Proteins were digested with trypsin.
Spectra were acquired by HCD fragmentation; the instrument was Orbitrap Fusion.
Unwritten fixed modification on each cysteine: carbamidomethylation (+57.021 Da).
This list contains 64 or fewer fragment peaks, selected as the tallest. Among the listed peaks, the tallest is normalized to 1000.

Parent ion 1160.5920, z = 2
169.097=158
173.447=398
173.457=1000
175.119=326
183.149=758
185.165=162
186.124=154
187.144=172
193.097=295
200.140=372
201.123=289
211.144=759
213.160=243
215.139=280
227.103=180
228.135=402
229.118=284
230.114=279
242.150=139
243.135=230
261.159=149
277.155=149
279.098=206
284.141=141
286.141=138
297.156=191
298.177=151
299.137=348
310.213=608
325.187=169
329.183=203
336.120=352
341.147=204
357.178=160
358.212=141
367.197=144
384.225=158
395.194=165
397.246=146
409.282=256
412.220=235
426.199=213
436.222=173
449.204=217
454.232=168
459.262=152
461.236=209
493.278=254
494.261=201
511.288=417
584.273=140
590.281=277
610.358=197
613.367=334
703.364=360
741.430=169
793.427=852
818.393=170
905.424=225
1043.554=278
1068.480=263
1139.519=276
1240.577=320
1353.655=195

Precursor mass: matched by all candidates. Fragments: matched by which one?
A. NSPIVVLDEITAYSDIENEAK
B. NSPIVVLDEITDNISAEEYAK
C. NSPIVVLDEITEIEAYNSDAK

Answer A: NSPIVVLDEITAYSDIENEAK.

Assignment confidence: highly likely
Explained peaks: 310.213 = internal-PIV, 511.288 = b5, 200.140 = y2-H2O, 703.364 = y6, 299.137 = b3, 1240.577 = y11, 201.123 = y2-NH3, 590.281 = y5, 1139.519 = y10, 1068.480 = y9, 409.282 = internal-PIVV, 493.278 = b5-H2O, 412.220 = b4, 905.424 = y8, 461.236 = y4, 329.183 = y3-H2O, 494.261 = b5-NH3, 610.358 = b6, 1353.655 = y12, 818.393 = y7, 395.194 = b4-NH3, 357.178 = internal-IEN, 384.225 = a4, 298.177 = internal-SPI, 397.246 = internal-SPIV